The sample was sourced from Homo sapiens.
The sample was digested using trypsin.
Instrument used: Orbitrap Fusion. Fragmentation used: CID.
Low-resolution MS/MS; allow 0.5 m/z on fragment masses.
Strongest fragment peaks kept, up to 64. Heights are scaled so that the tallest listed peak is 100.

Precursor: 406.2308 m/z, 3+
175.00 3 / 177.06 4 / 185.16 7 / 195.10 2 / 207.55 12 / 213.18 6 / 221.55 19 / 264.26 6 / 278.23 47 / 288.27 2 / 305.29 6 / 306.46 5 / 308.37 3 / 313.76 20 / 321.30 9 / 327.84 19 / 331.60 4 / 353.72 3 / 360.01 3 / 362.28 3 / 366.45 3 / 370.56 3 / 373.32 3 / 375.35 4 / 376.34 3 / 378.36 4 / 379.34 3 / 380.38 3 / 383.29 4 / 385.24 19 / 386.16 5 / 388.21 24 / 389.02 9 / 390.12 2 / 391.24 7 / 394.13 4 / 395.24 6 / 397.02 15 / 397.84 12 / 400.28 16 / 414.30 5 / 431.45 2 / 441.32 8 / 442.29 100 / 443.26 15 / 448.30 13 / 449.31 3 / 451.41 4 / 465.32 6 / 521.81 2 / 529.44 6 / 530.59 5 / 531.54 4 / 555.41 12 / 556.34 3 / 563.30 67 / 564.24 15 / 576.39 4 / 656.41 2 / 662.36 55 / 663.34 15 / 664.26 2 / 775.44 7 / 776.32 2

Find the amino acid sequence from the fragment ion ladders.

For the precursor at m/z 406.2308 in charge state 3+, the neutral mass is 1215.671 Da.

y series, reading in from the C-terminus, initial value water plus a proton (19.018):
y2 288.27: +269.25 = possibly L/I + R (order not shown)
y3 448.30: +160.03 = C(+57.02)
y4 563.30: +115.00 = D
y5 662.36: +99.06 = V
y6 775.44: +113.08 = L/I
Difference between MH+ and the last y ion: 441.24 = H with the terminal +304.21

Reading the b ions from the N-terminus, with a proton (1.007) as the start:
b1 442.29: +441.28 = H with the terminal +304.21
b2 555.41: +113.12 = L/I

That gives [TMTpro]-HLVDC[Carbamidomethyl]{269.25}; these steps do not settle the rest. Each L may be isoleucine.

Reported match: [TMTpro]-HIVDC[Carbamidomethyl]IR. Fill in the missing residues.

The gap of 269.25 is IR, calculated 269.185.
Its calculated mass is 1215.672 Da, and the precursor gives 1215.671.

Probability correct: 0.99
Ion assignments: 278.23 = b2++ | 288.27 = y2 | 327.84 = b3++ | 385.24 = b4++ | 388.21 = y6++ | 400.28 = prec-H2O+++ | 414.30 = a1 | 442.29 = b1 | 443.26 = b1 isotope | 448.30 = y3 | 449.31 = y3 isotope | 465.32 = b5++ | 521.81 = b6++ | 555.41 = b2 | 556.34 = b2 isotope | 563.30 = y4 | 564.24 = y4 isotope | 662.36 = y5 | 663.34 = y5 isotope | 775.44 = y6 | 776.32 = y6 isotope